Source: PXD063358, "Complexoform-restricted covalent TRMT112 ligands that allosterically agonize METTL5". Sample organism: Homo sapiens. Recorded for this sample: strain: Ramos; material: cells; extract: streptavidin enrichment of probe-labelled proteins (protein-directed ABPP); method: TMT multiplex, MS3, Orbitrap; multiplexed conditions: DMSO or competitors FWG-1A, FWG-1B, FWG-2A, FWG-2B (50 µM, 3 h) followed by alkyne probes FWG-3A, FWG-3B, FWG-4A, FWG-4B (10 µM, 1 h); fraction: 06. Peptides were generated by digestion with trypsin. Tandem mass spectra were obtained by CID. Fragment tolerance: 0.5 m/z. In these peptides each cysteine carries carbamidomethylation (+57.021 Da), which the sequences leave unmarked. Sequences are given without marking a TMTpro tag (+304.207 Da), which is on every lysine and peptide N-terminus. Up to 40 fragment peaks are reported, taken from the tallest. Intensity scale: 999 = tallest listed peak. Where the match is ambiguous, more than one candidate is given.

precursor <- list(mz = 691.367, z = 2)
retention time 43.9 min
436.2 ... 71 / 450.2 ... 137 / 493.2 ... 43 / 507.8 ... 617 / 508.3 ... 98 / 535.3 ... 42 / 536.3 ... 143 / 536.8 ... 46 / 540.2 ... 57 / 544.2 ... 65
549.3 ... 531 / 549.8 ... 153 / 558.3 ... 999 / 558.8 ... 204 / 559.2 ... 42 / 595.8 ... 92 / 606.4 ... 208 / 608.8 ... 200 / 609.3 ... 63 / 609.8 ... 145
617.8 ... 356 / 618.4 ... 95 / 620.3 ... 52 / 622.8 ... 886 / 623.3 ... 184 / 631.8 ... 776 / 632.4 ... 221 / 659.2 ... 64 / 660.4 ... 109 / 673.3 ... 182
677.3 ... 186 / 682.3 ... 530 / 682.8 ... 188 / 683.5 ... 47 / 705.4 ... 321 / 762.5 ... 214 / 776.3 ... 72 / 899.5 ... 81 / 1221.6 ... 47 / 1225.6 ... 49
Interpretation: STLVGHDTFT
How sure: 0.99
Mods: only the fixed ones
Protein match: Streptavidin (P22629)
Precursor neutral mass: 1380.719 Da
Residues whose order the peaks leave open: S1-T2
Peak labels:
436.2 y8-18(2+)
450.2 b6(2+)
493.2 b2
507.8 b7(2+)
558.3 b8(2+)
606.4 b3
620.3 y5
631.8 b9(2+)
659.2 y6-18
677.3 y6
682.3 precursor-18(2+)
705.4 b4
762.5 b5
776.3 y7
899.5 b6